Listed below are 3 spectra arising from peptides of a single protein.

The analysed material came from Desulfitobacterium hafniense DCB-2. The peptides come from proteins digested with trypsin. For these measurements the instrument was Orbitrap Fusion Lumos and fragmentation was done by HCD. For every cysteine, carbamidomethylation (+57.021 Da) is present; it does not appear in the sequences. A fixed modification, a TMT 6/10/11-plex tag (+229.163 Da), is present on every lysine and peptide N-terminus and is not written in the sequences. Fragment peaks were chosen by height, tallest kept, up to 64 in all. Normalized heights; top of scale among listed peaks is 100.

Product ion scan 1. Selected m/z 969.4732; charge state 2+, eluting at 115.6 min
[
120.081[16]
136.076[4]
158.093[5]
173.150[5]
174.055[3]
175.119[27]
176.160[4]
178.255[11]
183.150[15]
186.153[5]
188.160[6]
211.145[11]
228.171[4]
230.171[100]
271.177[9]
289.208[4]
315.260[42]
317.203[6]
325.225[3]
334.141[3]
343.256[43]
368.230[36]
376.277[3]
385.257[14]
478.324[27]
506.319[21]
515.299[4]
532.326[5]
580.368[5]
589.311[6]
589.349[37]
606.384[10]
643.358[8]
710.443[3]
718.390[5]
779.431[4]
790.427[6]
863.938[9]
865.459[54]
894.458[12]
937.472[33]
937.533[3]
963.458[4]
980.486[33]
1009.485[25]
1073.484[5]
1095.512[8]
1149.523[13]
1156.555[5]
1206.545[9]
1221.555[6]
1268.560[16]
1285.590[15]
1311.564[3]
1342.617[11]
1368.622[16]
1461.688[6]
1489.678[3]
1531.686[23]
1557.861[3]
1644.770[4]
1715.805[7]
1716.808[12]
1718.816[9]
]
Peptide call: IYM(ox)W(kyn)DDFEGFPLR (prob. 0.90)
Ion assignments: 120.081 -> Imm-F, 136.076 -> Imm-Y, 158.093 -> y1-NH3, 175.119 -> y1, 183.150 -> internal PL-CO, 211.145 -> internal PL, 230.171 -> intact tag, 271.177 -> y2-NH3, 315.260 -> a1, 334.141 -> internal FEG, 343.256 -> b1, 368.230 -> y3-NH3, 385.257 -> y3, 478.324 -> a2, 506.319 -> b2, 515.299 -> y4-NH3, 532.326 -> y4, 589.349 -> y5, 718.390 -> y6, 779.431 -> b4-CH4SO, 865.459 -> y7, 894.458 -> b5-CH4SO, 937.472 -> parent-CH4SO(2+), 963.458 -> y8-NH3, 980.486 -> y8, 1009.485 -> b6-CH4SO, 1073.484 -> b6, 1095.512 -> y9, 1156.555 -> b7-CH4SO, 1268.560 -> y10-NH3, 1285.590 -> y10, 1342.617 -> b9-CH4SO, 1368.622 -> y11-CH4SO, 1531.686 -> y12-CH4SO

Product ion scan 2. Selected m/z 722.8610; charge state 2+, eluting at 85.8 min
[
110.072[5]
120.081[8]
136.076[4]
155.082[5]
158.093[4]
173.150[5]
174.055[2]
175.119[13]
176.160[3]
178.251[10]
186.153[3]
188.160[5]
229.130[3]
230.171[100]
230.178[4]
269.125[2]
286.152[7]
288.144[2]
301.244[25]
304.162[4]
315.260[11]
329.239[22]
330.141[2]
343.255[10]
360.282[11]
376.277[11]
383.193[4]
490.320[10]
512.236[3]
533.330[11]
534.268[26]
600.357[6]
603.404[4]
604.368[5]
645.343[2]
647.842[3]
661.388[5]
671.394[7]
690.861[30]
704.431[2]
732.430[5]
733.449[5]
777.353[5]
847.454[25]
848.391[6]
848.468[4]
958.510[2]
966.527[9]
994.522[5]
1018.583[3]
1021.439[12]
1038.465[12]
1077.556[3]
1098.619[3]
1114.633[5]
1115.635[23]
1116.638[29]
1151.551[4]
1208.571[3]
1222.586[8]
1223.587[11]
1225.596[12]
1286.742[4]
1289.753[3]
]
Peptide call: IW(kyn)AGADFM(ox)ER (prob. 0.90)
Ion assignments: 120.081 -> Imm-F, 158.093 -> y1-NH3, 175.119 -> y1, 230.171 -> intact tag, 286.152 -> y2-H2O, 304.162 -> y2, 315.260 -> a1, 343.255 -> b1, 533.330 -> b2, 534.268 -> y4-CH4SO, 604.368 -> b3, 661.388 -> b4, 690.861 -> parent-CH4SO(2+), 704.431 -> a5, 732.430 -> b5, 777.353 -> y7-CH4SO, 847.454 -> b6, 848.391 -> y8-CH4SO, 966.527 -> a7, 994.522 -> b7, 1038.465 -> y9-CH4SO, 1077.556 -> b8-CH4SO

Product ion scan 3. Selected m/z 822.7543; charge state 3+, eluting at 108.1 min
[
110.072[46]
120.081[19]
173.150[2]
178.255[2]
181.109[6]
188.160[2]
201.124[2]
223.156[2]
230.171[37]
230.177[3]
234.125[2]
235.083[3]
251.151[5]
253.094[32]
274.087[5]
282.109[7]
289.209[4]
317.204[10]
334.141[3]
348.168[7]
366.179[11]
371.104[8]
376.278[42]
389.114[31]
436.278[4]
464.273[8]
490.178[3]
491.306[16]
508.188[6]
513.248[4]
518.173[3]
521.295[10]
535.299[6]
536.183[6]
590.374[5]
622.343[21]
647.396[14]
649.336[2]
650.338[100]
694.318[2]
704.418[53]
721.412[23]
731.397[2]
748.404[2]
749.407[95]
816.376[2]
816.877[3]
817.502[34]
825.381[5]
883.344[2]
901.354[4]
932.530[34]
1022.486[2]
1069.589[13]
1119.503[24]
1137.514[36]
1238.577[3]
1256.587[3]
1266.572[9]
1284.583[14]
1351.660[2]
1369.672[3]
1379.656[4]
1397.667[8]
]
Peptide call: SFGEVP(ox)CDFLHDIGGVDK (prob. 0.90)
Ion assignments: 110.072 -> Imm-H, 120.081 -> Imm-F, 223.156 -> internal LH-CO, 230.171 -> intact tag, 251.151 -> internal LH, 253.094 -> internal HD, 274.087 -> internal P(ox)C, 289.209 -> a1, 317.204 -> b1, 334.141 -> internal FGE, 366.179 -> internal LHD, 376.278 -> y1, 389.114 -> internal P(ox)CD, 436.278 -> a2, 464.273 -> b2, 491.306 -> y2, 513.248 -> internal DFLH, 521.295 -> b3, 535.299 -> y8(2+), 536.183 -> internal P(ox)CDF, 590.374 -> y3, 622.343 -> a4, 647.396 -> y4, 650.338 -> b4, 704.418 -> y5, 721.412 -> a5, 731.397 -> b5-H2O, 749.407 -> b5, 816.376 -> b12-H2O(2+), 816.877 -> b12-H2O(2+) 13C, 817.502 -> y6, 825.381 -> b12(2+), 932.530 -> y7, 1022.486 -> b7, 1069.589 -> y8, 1119.503 -> b8-H2O, 1137.514 -> b8, 1256.587 -> a9, 1266.572 -> b9-H2O, 1284.583 -> b9, 1369.672 -> a10, 1379.656 -> b10-H2O, 1397.667 -> b10

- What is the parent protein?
  NADH-quinone oxidoreductase subunit C (nuoC, B8FRK5).

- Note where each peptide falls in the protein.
  SFGEVPCDFLHDIGGVDK (47-64), IWAGADFMER (102-111), IYMWDDFEGFPLR (130-142).

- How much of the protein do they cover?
  Covered residues: 41/163 (25%).